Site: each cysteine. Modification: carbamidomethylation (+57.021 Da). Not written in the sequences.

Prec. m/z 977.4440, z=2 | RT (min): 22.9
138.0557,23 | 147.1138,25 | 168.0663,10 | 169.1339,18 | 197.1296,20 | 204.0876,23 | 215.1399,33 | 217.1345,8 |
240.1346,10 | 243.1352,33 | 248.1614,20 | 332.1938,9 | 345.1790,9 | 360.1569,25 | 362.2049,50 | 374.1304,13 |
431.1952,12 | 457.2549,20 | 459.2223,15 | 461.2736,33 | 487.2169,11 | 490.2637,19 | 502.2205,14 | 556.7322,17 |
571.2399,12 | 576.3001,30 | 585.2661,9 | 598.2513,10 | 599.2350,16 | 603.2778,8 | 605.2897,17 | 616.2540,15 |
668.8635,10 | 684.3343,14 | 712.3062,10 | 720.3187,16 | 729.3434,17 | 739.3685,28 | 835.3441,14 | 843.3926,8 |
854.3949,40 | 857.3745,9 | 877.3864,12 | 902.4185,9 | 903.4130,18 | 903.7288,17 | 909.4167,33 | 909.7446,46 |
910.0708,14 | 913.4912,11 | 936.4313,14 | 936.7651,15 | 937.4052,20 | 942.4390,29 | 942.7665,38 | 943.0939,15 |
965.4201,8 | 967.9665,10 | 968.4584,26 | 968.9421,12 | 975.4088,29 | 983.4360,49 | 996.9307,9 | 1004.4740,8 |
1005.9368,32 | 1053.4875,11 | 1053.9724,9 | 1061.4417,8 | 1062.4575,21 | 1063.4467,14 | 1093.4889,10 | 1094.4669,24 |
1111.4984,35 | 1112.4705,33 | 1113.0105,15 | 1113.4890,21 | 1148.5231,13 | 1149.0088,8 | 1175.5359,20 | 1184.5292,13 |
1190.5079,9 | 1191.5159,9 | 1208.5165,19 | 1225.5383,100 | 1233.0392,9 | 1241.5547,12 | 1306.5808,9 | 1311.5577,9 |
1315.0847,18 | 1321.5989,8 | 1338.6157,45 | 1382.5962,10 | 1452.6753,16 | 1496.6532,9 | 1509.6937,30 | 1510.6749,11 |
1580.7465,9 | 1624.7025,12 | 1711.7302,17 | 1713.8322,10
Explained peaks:
y1 +K	147.1138
y2 +T	248.1614
y3 +N	362.2049
y4 +V	461.2736
y5 +D	576.3001
y6 +Y	739.3685
y7 +D	854.3949
y8 +E	983.4360
y9 +Q	1111.4984
y10 +N	1225.5383
y11 +L	1338.6157
y12 +N	1452.6753
y13 +G	1509.6937
y14 +D	1624.7025
y15 +S	1711.7302
b2 +IE	243.1352
b5 +SDG	502.2205
b6 +N	616.2540
b7 +L	729.3434
b8 +N	843.3926
y3-NH3	345.1790
y8-H2O	965.4201
y9-H2O	1093.4889
y9-NH3	1094.4669
y10-NH3	1208.5165
y11-NH3	1321.5989
b6-H2O	598.2513
b6-NH3	599.2350
b7-NH3	712.3062
a2	215.1399
prec-NH3^2	968.9421
int. SDGN	374.1304
Hits:
1. IESDGNLNQEDYDVNTK (99%)
PTMs: none | Molecular formula: C80H124N22O35 | Explained intensity: 43% | Backbone bonds with an ion: 15 of 16 | Source protein: LRR binding FLII interacting protein 1 (LRRFIP1, F6YGR4) | Location: 932-948 | Organism: Equus caballus | Observed mass: 1952.873 Da

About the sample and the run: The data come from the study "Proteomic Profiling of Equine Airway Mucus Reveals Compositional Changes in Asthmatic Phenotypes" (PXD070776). Sample: Equus caballus. Conditions of this sample: material: airway mucus from bronchoalveolar lavage fluid; extract: Alcian Blue precipitated mucus pellet, FASP tryptic digest. Protease: trypsin. Spectra from Q Exactive HF, fragmentation method HCD.